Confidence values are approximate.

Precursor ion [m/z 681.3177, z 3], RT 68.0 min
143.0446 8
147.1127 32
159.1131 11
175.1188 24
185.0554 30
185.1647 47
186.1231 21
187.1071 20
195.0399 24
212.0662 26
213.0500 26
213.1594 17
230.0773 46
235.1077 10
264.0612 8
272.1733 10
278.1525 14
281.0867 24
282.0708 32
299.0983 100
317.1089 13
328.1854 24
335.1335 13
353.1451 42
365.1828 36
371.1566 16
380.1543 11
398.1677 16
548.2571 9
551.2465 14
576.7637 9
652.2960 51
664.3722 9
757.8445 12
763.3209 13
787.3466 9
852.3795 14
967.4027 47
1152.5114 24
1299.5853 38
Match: DNSVIVDFGKDAETGESMK (confident)
Formula: C85H136N22O34S
Backbone bonds with an ion: 12 of 18
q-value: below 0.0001
Measured neutral mass: 2040.931 Da
Explained peaks: 147.1127 = y1, 159.1131 = int SV-CO, 185.1647 = int VI-CO, 186.1231 = int GK, 187.1071 = int SV, 212.0662 = b2-H2O, 213.0500 = b2-NH3, 213.1594 = int VI, 230.0773 = b2, 278.1525 = y2, 299.0983 = b3-H2O, 317.1089 = b3, 328.1854 = int IVD, 365.1828 = y3, 398.1677 = b4-H2O, 548.2571 = y10++, 551.2465 = y5, 576.7637 = y11++, 652.2960 = y6, 763.3209 = y7-H2O, 852.3795 = y8, 967.4027 = y9, 1152.5114 = y11, 1299.5853 = y12

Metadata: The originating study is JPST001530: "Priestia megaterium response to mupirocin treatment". Taxonomy: Priestia megaterium NBRC 15308 = ATCC 14581. The sample: strain: NBRC 15308 (ATCC 14581). Protease: trypsin. The measurements were made on Q Exactive.